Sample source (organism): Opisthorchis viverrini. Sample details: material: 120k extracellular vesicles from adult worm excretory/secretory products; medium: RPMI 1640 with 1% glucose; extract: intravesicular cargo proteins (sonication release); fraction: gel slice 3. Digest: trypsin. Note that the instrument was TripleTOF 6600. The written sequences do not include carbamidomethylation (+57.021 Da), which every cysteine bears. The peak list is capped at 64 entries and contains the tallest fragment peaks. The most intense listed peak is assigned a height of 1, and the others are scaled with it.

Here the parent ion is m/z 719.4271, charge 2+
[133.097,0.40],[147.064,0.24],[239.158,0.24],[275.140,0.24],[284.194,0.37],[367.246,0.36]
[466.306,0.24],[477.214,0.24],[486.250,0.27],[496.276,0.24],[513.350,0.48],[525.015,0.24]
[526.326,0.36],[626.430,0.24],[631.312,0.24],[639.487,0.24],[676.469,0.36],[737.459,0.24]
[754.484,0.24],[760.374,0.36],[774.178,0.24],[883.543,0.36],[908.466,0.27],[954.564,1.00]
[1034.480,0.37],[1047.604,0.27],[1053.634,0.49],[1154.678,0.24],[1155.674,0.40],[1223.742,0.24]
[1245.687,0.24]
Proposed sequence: GLLTVAEQLPGIVK (prob. 90%)
PTMs: none
Mass error: -14.3 ppm
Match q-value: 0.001
From protein: Phospholipase B-like (T265_07313, A0A074ZD67)
Protein positions: 319-332
Organism: Opisthorchis viverrini
Fragment matches: {"b_3": 284.194, "b_4-H2O": 367.246, "b_5-H2O": 466.306, "y_5": 513.350, "y_6": 626.430, "y_7-NH3": 737.459, "y_7": 754.484, "y_8": 883.543, "y_9": 954.564, "y_10": 1053.634, "y_11": 1154.678}